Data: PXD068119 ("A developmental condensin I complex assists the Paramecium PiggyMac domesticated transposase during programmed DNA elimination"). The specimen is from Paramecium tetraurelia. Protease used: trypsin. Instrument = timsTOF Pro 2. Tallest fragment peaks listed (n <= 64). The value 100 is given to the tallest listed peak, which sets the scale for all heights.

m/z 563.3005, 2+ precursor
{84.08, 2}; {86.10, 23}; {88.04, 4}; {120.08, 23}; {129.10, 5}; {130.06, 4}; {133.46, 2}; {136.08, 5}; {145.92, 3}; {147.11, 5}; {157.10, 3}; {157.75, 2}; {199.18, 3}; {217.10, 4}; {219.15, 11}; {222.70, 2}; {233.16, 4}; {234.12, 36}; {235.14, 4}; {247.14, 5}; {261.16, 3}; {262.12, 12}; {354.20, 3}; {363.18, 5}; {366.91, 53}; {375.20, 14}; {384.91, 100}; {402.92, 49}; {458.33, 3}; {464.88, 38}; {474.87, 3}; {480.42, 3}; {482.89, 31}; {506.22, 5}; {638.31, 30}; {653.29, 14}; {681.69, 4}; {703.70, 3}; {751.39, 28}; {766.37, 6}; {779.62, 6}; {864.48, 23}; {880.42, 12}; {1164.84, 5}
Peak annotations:
- 147.11: y1 +K
- 363.18: y3 +SE
- 638.31: y5 +FQ
- 751.39: y6 +I
- 864.48: y7 +L
- 262.12: b2 +NF
- 375.20: b3 +L
- 129.10: y1-H2O
- 234.12: a2
- 84.08: imm. K-NH3
- 86.10: imm. L/I
- 120.08: imm. F
Peptide matches:
1. NFLIFQSEK, probability 98%
Modifications: none
Elemental formula: C53H80N12O15
Theoretical neutral mass: 1124.5866 Da
Intensity explained: 34%
Backbone bonds with an ion: 5 of 8
Source protein: Nuclear migration protein nudC (GSPATT00001645001, A0D6D7)
Protein's organism: Paramecium tetraurelia
Neutral mass: 1124.586 Da
Residues whose order the peaks leave open: N1-F2, F5-Q6, S7-E8